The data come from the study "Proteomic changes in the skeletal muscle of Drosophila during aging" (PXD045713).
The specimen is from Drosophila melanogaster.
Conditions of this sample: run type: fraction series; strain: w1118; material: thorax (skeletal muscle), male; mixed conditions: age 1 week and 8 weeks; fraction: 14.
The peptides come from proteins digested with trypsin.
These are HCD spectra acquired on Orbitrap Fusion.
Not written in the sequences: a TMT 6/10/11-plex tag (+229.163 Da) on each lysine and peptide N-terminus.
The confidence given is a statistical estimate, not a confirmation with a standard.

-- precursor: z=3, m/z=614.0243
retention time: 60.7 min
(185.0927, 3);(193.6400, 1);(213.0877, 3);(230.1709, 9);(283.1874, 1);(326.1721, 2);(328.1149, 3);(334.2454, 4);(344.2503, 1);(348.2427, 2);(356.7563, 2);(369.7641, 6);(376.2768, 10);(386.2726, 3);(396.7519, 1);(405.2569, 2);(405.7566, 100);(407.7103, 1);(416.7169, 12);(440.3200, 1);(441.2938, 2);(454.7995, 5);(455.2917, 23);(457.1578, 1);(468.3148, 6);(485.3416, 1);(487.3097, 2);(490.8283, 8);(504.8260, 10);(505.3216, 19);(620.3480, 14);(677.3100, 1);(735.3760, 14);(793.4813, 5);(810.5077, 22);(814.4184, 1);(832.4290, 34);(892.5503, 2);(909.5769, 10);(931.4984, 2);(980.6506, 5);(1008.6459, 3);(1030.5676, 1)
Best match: RVPLDVVPDDEK (99%)
Modified residues: only the fixed ones; Chemical formula: C76[13C]8H140N18[15N]2O25; Mass error: +0.2 ppm; Bonds covered: 10 of 11; Protein: 1-Acylglycerol-3-phosphate O-acyltransferase 4, isoform A (Agpat4, Q9VV49); Protein positions: 256-267; Neutral mass: 1839.051 Da; Residues whose order the peaks leave open: P3-L4
Fragment assignments:
ion	m/z
internal-PD-CO	185.0927
b1^2	193.6400
internal-PD	213.0877
whole tag	230.1709
b3-NH3^2	283.1874
internal-PLD	326.1721
internal-PDD	328.1149
b4^2	348.2427
y1	376.2768
b1	386.2726
b5-H2O^2	396.7519
b5^2	405.7566
y5-H2O^2	407.7103
y5^2	416.7169
b6^2	455.2917
internal-PDDE	457.1578
b2-NH3	468.3148
b2	485.3416
y2-H2O	487.3097
b7^2	504.8260
y2	505.3216
y3	620.3480
y4	735.3760
b5-NH3	793.4813
b5	810.5077
y5-H2O	814.4184
y5	832.4290
b6-NH3	892.5503
b6	909.5769
y6	931.4984
a7	980.6506
b7	1008.6459
y7	1030.5676